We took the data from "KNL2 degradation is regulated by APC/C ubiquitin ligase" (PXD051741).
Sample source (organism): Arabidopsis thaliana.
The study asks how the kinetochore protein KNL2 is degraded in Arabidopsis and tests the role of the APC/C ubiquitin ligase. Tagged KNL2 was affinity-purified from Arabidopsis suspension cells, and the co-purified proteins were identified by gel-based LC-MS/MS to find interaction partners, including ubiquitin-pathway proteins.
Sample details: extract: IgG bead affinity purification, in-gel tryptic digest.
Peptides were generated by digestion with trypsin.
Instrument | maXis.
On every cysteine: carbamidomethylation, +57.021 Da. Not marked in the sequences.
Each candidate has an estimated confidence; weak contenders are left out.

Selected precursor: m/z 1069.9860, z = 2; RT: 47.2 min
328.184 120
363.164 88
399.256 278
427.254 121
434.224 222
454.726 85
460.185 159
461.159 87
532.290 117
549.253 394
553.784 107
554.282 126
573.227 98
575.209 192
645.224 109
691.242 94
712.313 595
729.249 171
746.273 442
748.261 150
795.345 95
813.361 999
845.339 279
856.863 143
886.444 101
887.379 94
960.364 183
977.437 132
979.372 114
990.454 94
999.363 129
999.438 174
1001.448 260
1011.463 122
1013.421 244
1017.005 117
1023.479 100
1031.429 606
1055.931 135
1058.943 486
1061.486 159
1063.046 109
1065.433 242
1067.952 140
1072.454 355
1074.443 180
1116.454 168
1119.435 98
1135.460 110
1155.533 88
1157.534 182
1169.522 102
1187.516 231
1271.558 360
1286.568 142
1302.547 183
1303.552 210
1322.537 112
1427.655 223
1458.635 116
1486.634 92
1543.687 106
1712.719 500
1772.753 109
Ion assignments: 328.184: b3, 399.256: a4, 427.254: b4, 532.290: y4, 856.863: y14^2, 977.437: y8, 1061.486: b9, 1486.634: y12, 1712.719: y14
Best match: LVDVPEMNYTSDDQPYPR (probable)
Elemental formula: C93H139N23O33S
Calculated monoisotopic mass: 2137.9626 Da
Precursor mass error: -2.4 ppm